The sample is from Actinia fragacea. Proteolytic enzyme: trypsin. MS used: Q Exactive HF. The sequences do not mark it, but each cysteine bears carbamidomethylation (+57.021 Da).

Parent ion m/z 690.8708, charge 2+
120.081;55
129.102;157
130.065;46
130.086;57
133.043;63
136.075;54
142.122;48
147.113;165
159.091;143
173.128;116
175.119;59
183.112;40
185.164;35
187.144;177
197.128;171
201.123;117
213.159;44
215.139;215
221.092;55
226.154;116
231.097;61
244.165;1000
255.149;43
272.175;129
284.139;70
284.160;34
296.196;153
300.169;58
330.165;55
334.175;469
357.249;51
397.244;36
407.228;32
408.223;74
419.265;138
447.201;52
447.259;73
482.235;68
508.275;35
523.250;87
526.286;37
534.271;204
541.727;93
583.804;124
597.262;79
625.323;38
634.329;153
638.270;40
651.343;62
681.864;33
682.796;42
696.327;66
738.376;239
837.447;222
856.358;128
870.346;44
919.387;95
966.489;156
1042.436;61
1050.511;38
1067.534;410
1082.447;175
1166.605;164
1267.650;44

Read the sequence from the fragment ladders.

Given a precursor m/z of 690.8708 and a charge of 2+, the neutral mass equals 1379.727 Da.

The y ions, taken from the C-terminus, build up from water plus a proton (19.018):
y1 147.113: +128.095 = K
y3 408.223: +261.110 = perhaps F + N (order unknown)
y4 523.250: +115.027 = D
y5 651.343: +128.093 = K
y6 738.376: +87.033 = S
y7 837.447: +99.071 = V
y8 966.489: +129.042 = E
y9 1067.534: +101.045 = T
y10 1166.605: +99.071 = V
y11 1267.650: +101.045 = T
MH+ - last y ion: 113.08 = L/I

Sequence with mass gaps: LTVTEVSKD[261.110]K. L stands for leucine or isoleucine, which have the same mass.

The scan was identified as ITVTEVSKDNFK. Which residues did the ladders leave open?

261.110: NF, 261.111 by calculation
Peptide mass: 1379.730 Da (calculated).

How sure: high
Ions assigned: 120.081: Imm-F, 129.102: y1-H2O, 130.086: y1-NH3, 147.113: y1, 173.128: internal TV-CO, 183.112: internal TV-H2O, 187.144: a2, 197.128: b2-H2O, 201.123: internal TV, 215.139: b2, 231.097: internal TE, 296.196: b3-H2O, 330.165: internal VTE, 397.244: b4-H2O, 408.223: y3, 523.250: y4, 526.286: b5-H2O, 534.271: y9²⁺, 583.804: y10²⁺, 625.323: y11-H2O²⁺, 634.329: y11²⁺, 651.343: y5, 681.864: precursor-H2O²⁺, 738.376: y6, 837.447: y7, 966.489: y8, 1050.511: y9-NH3, 1067.534: y9, 1166.605: y10, 1267.650: y11